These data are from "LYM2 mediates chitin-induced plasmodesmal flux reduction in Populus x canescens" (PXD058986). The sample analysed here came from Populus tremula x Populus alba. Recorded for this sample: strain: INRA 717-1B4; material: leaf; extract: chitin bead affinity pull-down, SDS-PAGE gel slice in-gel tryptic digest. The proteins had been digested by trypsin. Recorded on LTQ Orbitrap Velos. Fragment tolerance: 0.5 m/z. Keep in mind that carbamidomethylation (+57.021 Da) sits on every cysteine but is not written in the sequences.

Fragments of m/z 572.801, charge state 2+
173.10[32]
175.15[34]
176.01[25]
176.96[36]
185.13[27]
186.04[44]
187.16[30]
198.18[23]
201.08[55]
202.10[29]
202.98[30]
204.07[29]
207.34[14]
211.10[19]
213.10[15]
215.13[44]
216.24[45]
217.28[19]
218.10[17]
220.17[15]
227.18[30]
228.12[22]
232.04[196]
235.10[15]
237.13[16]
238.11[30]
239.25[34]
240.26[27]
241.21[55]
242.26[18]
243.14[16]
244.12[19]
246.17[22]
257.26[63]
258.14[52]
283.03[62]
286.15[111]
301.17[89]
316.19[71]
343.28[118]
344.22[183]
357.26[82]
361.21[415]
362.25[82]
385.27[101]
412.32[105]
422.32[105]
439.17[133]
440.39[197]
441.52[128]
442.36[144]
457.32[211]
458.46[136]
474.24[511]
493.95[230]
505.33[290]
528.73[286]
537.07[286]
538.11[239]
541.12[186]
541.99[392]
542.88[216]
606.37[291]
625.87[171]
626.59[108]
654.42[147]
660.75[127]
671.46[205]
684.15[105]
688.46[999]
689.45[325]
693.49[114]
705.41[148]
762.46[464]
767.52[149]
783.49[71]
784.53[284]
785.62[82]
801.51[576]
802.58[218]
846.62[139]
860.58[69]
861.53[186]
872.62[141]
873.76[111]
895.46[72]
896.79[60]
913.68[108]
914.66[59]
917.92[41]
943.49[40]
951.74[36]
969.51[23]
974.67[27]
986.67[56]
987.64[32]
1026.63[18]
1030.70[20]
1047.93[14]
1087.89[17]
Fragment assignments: y1 = 175.15, y2-NH3 = 215.13, a4 = 316.19, b4 = 344.22, y3 = 361.21, y3 M+1 = 362.25, b5 = 457.32, y4 = 474.24, y9++ = 493.95, b7-NH3 = 654.42, b7 = 671.46, y6 = 688.46, y6 M+1 = 689.45, b8-NH3 = 767.52, y7-H2O = 783.49, b8 = 784.53, b8 M+1 = 785.62, y7 = 801.51, y7 M+1 = 802.58, y8 = 872.62, b9-H2O = 895.46, y9-NH3 = 969.51, y9 = 986.67, y9 M+1 = 987.64
Candidates:
1. GTNALDVIEGR [0.50]
2. GTNALDVLEGR [0.50]
Observed mass: 1143.587 Da